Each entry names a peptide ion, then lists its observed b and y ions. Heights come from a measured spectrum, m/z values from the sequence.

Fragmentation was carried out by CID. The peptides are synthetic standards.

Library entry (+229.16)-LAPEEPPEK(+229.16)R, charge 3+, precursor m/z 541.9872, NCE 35
266.692 / 60 [y2++];
343.254 / 20 [b1];
414.291 / 40 [b2];
428.266 / 999 [y5++];
492.787 / 60 [y6++];
532.377 / 10 [y2];
605.835 / 40 [y8++];
640.387 / 70 [b4];
641.354 / 60 [y9++];
725.421 / 20 [b9++];
769.429 / 270 [b5];
1092.578 / 10 [b8]

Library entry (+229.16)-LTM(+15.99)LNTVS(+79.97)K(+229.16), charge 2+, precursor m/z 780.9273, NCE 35
343.254 / 330 [b1];
376.276 / 999 [y1];
444.302 / 170 [b2];
485.762 / 240 [y6++];
543.274 / 250 [y2];
559.280 / 30 [y7++];
591.337 / 170 [b3];
609.804 / 70 [y8++];
642.343 / 60 [y3];
704.421 / 320 [b4];
743.390 / 270 [y4];
818.464 / 230 [b5];
857.433 / 70 [y5];
919.512 / 150 [b6];
970.517 / 150 [y6];
1018.580 / 430 [b7];
1117.553 / 70 [y7];
1185.579 / 140 [b8];
1218.600 / 220 [y8]

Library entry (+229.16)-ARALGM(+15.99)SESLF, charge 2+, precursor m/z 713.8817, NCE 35
279.170 / 20 [y2];
301.207 / 20 [b1];
349.729 / 10 [b5++];
423.247 / 20 [b6++];
457.308 / 30 [b2];
466.763 / 30 [b7++];
495.245 / 20 [y4];
528.346 / 50 [b3];
531.284 / 320 [b8++];
574.800 / 669 [b9++];
582.277 / 10 [y5];
631.342 / 999 [b10++];
641.430 / 80 [b4];
698.451 / 60 [b5];
786.334 / 10 [y7];
845.486 / 30 [b6];
932.518 / 20 [b7];
1061.561 / 70 [b8];
1126.556 / 20 [y10];
1148.593 / 80 [b9];
1261.677 / 30 [b10]

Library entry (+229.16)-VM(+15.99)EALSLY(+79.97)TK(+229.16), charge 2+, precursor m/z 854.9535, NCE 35
329.239 / 200 [b1];
376.276 / 310 [y1];
460.738 / 20 [y5++];
476.274 / 110 [b2];
477.323 / 230 [y2];
605.317 / 290 [b3];
676.354 / 320 [b4];
720.353 / 350 [y3];
789.438 / 559 [b5];
833.437 / 340 [y4];
876.470 / 150 [b6];
920.469 / 999 [y5];
989.554 / 100 [b7];
1033.553 / 350 [y6];
1104.590 / 440 [y7];
1232.583 / 100 [b8];
1233.633 / 80 [y8];
1333.631 / 110 [b9];
1380.668 / 140 [y9]

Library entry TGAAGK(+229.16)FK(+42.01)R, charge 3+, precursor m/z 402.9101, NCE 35
159.076 / 140 [b2];
175.119 / 10 [y1];
230.114 / 140 [b3];
301.151 / 80 [b4];
345.224 / 30 [y2];
358.172 / 90 [b5];
425.279 / 70 [y4++];
431.753 / 10 [b7++];
453.790 / 859 [y5++];
489.308 / 999 [y6++];
492.293 / 110 [y3];
516.806 / 20 [b8++];
524.827 / 559 [y7++];
553.338 / 220 [y8++]

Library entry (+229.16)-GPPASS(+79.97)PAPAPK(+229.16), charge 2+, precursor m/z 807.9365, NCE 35
287.192 / 40 [b1];
376.276 / 300 [y1];
384.244 / 10 [b2];
405.258 / 10 [y6++];
473.328 / 999 [y2];
488.757 / 100 [y7++];
532.273 / 20 [y8++];
544.366 / 30 [y3];
552.334 / 60 [b4];
567.792 / 30 [y9++];
616.318 / 40 [y10++];
639.366 / 80 [b5];
641.418 / 689 [y4];
664.844 / 90 [y11++];
712.456 / 70 [y5];
974.455 / 250 [b8];
976.507 / 70 [y7];
1063.539 / 20 [y8];
1142.544 / 240 [b10];
1231.629 / 20 [y10];
1239.597 / 50 [b11];
1328.681 / 30 [y11]